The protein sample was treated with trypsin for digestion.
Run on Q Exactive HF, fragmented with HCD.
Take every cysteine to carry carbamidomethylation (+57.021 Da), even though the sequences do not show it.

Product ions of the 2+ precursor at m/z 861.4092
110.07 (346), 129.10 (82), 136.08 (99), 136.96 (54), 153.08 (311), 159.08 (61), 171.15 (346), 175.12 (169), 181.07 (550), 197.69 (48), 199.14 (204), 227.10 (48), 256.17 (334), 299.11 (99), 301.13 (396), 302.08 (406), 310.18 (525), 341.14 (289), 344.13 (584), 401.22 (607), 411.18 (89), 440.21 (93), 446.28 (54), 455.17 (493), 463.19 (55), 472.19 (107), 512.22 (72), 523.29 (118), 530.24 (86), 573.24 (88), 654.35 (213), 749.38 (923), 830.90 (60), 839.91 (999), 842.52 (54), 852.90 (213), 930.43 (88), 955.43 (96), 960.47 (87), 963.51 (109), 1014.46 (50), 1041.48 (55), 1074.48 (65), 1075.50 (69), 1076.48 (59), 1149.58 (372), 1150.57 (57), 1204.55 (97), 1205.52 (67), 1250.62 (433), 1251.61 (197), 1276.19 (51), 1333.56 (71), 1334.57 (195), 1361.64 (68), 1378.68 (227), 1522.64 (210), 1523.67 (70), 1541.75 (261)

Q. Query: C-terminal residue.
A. Lysine (K).

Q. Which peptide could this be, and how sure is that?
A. [Carbamyl]-HYQTGETLPENVYK, probability 85% / something unlisted, probability 15%

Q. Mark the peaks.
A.
* 110.07 = imm. H
* 129.10 = y1-H2O
* 136.08 = imm. Y
* 153.08 = a1
* 159.08 = TG internal
* 181.07 = b1
* 227.10 = PE internal
* 310.18 = y2
* 341.14 = PEN internal
* 344.13 = b2
* 440.21 = PENV internal
* 455.17 = b3-NH3
* 472.19 = b3
* 523.29 = y4
* 573.24 = b4
* 749.38 = y6
* 852.90 = p-NH3²⁺
* 955.43 = b8-H2O
* 963.51 = y8
* 1149.58 = y10
* 1250.62 = y11
* 1378.68 = y12
* 1541.75 = y13

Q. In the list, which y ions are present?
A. y2, y4, y6, y8, y10, y11, y12 and y13.

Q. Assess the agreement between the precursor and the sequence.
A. The expected m/z is 861.4101, making the error -1.1 ppm.

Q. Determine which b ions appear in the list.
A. b1, b2, b3 and b4.